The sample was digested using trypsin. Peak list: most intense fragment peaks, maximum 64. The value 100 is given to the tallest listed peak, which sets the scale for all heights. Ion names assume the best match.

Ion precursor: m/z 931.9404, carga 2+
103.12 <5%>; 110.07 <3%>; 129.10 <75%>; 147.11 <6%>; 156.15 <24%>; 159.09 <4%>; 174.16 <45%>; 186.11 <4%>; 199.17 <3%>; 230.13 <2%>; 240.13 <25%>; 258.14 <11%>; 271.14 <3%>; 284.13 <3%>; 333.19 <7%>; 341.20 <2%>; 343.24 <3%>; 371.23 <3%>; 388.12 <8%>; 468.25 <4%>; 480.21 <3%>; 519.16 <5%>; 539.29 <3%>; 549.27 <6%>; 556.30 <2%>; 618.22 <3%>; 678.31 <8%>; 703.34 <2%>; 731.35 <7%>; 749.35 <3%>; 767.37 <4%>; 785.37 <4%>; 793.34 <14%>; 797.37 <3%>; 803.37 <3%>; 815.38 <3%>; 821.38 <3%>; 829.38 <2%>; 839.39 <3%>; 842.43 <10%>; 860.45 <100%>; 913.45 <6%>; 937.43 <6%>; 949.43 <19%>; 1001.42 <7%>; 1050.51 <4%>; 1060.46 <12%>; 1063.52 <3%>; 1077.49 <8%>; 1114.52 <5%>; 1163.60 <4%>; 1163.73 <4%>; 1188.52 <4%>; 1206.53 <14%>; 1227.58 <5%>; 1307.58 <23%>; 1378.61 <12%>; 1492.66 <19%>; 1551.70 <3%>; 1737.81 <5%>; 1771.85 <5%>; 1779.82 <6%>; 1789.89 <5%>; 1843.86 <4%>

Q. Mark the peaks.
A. y1 = 147.11 | y2 = 333.19 | y4 = 549.27 | y5 = 678.31 | y6 = 793.34 | y8 = 949.43 | y9 = 1077.49 | y10 = 1206.53 | y11 = 1307.58 | y12 = 1378.61 | y13 = 1492.66 | y14 2+ = 803.37 | b3 = 258.14 | b4 = 371.23 | b6 = 556.30 | y1-H2O = 129.10 | y9-NH3 = 1060.46 | y10-H2O = 1188.52 | b3-H2O = 240.13 | b5-NH3 = 468.25 | b6-NH3 = 539.29 | immonium W = 159.09

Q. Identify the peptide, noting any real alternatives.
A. GSLINATEQGVDESEWK, 0.99